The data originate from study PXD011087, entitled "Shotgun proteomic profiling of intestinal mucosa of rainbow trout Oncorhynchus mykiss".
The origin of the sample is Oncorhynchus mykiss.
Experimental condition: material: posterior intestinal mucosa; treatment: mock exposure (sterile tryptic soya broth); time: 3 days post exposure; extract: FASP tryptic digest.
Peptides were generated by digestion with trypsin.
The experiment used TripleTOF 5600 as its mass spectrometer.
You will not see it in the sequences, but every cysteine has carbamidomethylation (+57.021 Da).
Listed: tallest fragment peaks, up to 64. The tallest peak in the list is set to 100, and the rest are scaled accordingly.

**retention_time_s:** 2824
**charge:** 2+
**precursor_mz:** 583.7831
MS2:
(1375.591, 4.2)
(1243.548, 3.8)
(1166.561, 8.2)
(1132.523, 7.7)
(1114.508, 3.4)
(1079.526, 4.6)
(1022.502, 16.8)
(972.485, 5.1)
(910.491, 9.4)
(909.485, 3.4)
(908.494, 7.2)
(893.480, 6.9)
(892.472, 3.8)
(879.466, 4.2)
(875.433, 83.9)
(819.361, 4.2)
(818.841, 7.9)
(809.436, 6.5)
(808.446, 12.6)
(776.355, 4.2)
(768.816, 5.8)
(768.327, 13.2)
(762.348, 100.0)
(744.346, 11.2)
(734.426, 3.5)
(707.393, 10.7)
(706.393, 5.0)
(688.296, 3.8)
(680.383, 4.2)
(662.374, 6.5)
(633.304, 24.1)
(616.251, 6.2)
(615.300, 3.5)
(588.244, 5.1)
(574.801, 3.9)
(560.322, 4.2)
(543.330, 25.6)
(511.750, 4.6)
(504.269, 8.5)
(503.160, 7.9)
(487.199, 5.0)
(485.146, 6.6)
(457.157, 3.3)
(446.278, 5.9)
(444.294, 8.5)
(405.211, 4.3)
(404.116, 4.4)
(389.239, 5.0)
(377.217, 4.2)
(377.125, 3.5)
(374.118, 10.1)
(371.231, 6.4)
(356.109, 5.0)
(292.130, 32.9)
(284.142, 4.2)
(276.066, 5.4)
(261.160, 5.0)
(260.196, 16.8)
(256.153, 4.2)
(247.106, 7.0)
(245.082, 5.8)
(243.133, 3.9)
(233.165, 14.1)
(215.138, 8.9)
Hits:
  SGFIEEDELK - 0.65
  SGFLEEDELK - 0.30
I/L variants: identical fragment masses.
Ion assignments, taking the likeliest candidate:
215.14: internal-IE-CO
233.17: internal-FI-CO
243.13: internal-IE
260.20: y2
261.16: internal-FI
292.13: b3
356.11: internal-EED-H2O
371.23: y3-H2O
374.12: internal-EED
377.22: a4
389.24: y3
405.21: b4
487.20: internal-IEED
503.16: internal-EEDE
504.27: y4
511.75: y8^2
615.30: y5-H2O
633.30: y5
744.35: y6-H2O
762.35: y6
875.43: y7
1022.50: y8
1079.53: y9
1166.56: precursor